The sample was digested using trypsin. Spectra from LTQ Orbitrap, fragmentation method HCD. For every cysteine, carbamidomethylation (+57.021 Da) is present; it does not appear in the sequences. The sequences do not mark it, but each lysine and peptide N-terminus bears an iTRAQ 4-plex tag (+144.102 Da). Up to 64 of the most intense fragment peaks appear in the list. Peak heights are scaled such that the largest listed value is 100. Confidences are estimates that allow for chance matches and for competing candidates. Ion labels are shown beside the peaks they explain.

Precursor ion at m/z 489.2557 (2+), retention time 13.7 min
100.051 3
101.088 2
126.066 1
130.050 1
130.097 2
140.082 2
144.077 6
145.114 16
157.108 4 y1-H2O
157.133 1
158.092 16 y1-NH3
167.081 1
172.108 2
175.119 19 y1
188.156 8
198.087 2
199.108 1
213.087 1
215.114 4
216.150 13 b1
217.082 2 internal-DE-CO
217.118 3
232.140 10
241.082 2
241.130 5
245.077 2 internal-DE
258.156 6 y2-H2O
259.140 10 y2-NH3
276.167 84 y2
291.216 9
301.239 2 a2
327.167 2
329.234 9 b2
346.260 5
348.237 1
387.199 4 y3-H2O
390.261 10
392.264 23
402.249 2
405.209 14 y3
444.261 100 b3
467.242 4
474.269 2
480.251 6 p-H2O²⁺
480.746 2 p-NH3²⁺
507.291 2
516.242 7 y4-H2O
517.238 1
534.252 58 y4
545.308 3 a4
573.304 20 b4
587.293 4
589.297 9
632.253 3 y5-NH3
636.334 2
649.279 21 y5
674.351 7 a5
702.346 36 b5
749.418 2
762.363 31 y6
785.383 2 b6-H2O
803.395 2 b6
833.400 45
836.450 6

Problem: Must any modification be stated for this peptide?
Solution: None to report.

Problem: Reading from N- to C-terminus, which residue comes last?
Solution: Arginine (R)

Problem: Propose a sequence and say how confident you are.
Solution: ALDEETR - high

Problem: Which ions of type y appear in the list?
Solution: y1, y2, y3, y4, y5 and y6.

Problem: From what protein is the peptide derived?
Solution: Myosin-11 (MYH11, P35749), residues 1182 to 1188; the same sequence is also encoded elsewhere (other genes: 1).